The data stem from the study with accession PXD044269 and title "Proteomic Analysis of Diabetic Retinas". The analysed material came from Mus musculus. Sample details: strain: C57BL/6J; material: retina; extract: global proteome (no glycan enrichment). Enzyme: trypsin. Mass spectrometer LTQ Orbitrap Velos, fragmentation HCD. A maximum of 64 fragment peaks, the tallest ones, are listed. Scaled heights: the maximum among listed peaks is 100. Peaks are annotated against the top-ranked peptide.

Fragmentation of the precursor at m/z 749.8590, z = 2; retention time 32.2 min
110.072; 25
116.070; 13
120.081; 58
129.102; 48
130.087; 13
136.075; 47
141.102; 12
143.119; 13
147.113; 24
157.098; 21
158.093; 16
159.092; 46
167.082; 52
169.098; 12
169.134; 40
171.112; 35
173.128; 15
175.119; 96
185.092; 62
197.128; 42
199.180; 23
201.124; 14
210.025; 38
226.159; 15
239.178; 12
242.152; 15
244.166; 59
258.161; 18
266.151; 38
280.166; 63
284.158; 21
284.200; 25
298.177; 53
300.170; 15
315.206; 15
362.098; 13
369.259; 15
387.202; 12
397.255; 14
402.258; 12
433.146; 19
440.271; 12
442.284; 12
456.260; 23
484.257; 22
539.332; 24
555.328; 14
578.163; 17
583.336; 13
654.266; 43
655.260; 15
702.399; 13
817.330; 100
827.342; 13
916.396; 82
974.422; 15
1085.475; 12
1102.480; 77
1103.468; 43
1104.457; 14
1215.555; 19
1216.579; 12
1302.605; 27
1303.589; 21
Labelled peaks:
175.119	y1 +R
654.266	y5
817.330	y6 +Y
916.396	y7 +V
1102.480	y8 +W
1215.555	y9 +L
197.128	b2 +VP
284.158	b3 +S
158.093	y1-17
433.146	y3-17
266.151	b3-18
169.134	a2
157.098	internal PS-28
167.082	internal PS-18
173.128	internal SL-28
185.092	internal PS
201.124	internal SL
280.166	internal PSL-18
298.177	internal PSL
300.170	internal LW
387.202	internal SLW
484.257	internal PSLW
120.081	imm(F)
136.075	imm(Y)
159.092	imm(W)
Putative peptide: VPSLWVYGFC[+57.0215]DR
Est. probability: 99%
PTMs: carbamidomethylation on C10
Formula: C70H99N17O18S
Theoretical neutral mass: 1497.7075 Da
Mass error: -2.7 ppm
Share of listed intensity explained: 58%
Cleavages seen: 7 of 11
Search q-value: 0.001
Protein: Beta-crystallin B1 (Crybb1, Q9WVJ5)
Protein positions: 169-180
Taxon: Mus musculus
Measured neutral mass: 1497.703 Da
Order not fixed by the main ion series: V1-P2, G8-D11